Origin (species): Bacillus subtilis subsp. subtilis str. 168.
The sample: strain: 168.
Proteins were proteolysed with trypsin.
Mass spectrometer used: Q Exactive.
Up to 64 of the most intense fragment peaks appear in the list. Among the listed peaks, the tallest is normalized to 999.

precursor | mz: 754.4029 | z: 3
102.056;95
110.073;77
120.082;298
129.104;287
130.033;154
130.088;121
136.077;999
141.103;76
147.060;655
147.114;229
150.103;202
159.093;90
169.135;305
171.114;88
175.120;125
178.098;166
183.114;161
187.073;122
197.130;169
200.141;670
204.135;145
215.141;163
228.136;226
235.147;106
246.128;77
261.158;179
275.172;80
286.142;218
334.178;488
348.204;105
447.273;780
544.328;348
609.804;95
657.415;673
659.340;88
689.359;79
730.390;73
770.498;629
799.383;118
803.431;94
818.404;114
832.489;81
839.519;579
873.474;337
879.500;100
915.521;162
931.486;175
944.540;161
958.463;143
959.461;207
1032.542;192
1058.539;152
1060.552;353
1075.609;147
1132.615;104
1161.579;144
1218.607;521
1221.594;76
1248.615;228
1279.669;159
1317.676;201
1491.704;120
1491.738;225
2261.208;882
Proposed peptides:
  KAAENGVLYGTPTKHEVTFAK, 90%
Modifications: none
Calculated mass: 2260.1852 Da
Precursor mass error: +0.7 ppm
Intensity explained: 29%
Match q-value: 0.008
Precursor neutral mass: 2260.187 Da
Fragment assignments:
| m/z | ion |
|---|---|
| 136.077 | imm Y |
| 2261.208 | prec+ |
| 200.141 | b2+ |
| 334.178 | internal LYG |
| 120.082 | imm F |
| 129.104 | y1-H2O+ |
| 147.114 | y1+ |
| 183.114 | y3++ |
| 1058.539 | y20-NH3++ |
| 130.088 | y1-NH3+ |
| 102.056 | imm E |
| 110.073 | imm H |